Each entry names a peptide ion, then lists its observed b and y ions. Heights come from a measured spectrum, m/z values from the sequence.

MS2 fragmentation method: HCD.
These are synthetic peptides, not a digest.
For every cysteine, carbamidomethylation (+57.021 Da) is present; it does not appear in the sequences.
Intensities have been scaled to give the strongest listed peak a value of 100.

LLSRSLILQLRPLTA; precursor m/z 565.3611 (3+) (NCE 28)
191.103|21.0 [y2] 227.175|11.0 [b2] 335.716|9.0 [y6++] 392.258|14.0 [b7++] 399.745|6.0 [y7++]
401.239|11.0 [y4] 448.800|9.0 [b8++] 456.287|13.0 [y8++] 512.829|10.0 [y9++] 557.341|29.0 [y5]
647.422|46.0 [b11++] 670.425|100.0 [y6] 734.454|45.0 [y13++] 752.490|83.0 [b13++] 783.509|82.0 [b7]
790.996|16.0 [y14++] 798.483|62.0 [y7] 803.014|62.0 [b14++] 896.593|22.0 [b8] 911.567|30.0 [y8]
1024.651|8.0 [y9]

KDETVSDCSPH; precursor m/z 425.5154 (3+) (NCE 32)
156.077|58.0 [y1] 244.129|26.0 [b2] 250.600|16.0 [y4++] 253.130|100.0 [y2] 340.162|20.0 [y3]
373.172|10.0 [b3] 474.219|56.0 [b4] 500.192|36.0 [y4] 573.288|20.0 [b5] 615.219|29.0 [y5]
702.251|42.0 [y6]

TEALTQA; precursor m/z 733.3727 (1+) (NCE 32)
218.114|13.0 [y2] 231.098|35.0 [b2] 302.135|100.0 [b3] 319.161|22.0 [y3] 415.219|18.0 [b4]
432.245|7.0 [y4] 516.266|8.0 [b5]